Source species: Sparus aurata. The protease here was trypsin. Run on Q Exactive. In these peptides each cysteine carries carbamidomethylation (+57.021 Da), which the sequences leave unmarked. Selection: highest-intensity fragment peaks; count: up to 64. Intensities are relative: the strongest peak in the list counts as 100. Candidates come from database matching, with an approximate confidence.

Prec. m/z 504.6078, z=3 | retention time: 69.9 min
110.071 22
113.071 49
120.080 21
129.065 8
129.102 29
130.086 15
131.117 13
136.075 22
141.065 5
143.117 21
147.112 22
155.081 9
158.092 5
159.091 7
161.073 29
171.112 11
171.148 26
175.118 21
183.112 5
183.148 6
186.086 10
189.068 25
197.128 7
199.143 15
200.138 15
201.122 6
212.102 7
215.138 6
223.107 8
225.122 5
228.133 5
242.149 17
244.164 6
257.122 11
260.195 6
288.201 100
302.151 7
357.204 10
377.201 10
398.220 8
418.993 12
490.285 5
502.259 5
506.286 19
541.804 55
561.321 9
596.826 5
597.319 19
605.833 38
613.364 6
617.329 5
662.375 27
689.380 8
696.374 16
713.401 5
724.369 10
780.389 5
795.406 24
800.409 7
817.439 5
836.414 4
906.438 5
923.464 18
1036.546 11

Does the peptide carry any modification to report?
None to report.

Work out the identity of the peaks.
{"158.092": "y(1)-NH3", "161.073": "a(2)", "175.118": "y(1)", "189.068": "b(2)", "257.122": "int QAG", "288.201": "y(2)", "302.151": "b(3)", "357.204": "y(6)++", "506.286": "y(9)++", "541.804": "y(10)++", "596.826": "y(11)-H2O++", "597.319": "y(11)-NH3++", "605.833": "y(11)++", "662.375": "y(12)++", "696.374": "y(6)-NH3", "713.401": "y(6)"}

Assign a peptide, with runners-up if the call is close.
GMLQAGQIPGRDLR, 99%